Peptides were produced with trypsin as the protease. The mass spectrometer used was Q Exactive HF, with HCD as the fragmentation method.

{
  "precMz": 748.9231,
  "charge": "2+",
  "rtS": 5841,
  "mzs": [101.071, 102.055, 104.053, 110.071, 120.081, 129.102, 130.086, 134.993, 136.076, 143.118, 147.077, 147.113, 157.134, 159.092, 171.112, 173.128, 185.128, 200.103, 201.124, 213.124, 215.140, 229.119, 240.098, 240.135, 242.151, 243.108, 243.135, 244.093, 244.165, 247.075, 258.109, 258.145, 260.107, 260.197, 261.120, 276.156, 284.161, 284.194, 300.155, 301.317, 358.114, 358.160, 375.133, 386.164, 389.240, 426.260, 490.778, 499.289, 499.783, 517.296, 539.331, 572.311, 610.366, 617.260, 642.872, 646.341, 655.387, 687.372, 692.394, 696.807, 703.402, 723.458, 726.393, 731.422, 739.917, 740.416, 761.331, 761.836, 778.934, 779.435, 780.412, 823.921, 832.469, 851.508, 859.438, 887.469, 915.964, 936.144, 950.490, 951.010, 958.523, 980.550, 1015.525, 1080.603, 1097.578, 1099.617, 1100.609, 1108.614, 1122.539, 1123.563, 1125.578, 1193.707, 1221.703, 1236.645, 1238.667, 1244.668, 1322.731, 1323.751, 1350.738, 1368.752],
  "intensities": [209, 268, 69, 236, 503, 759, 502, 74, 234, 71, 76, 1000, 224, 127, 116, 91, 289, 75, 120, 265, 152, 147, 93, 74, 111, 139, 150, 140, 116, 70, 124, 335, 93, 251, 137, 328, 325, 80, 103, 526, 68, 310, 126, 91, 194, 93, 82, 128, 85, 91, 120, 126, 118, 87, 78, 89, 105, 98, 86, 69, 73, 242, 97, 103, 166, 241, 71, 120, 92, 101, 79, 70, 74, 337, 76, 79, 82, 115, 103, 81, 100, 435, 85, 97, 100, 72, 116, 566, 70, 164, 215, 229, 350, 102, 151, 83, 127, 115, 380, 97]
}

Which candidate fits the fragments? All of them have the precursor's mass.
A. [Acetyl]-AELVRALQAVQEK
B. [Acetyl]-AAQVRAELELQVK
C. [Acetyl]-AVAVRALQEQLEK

Final answer: C, [Acetyl]-AVAVRALQEQLEK.

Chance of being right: 0.99
Ion assignments:
147.113: y1
276.156: y2
389.240: y3
517.296: y4
646.341: y5
887.469: y7
958.523: y8
642.872: y11(2+)
692.394: y12(2+)
213.124: b2
284.161: b3
539.331: b5
610.366: b6
723.458: b7
851.508: b8
426.260: b8(2+)
980.550: b9
490.778: b9(2+)
1108.614: b10
1221.703: b11
1350.738: b12
129.102: y1-18
130.086: y1-17
258.145: y2-18
499.289: y4-18
1097.578: y9-17
185.128: a2
1193.707: a11
739.917: p-18(2+)
740.416: p-17(2+)
143.118: int VA-28
171.112: int VA
215.140: int LE-28
240.098: int QE-18
242.151: int LQ
243.135: int LE
258.109: int QE
101.071: Q immonium
102.055: E immonium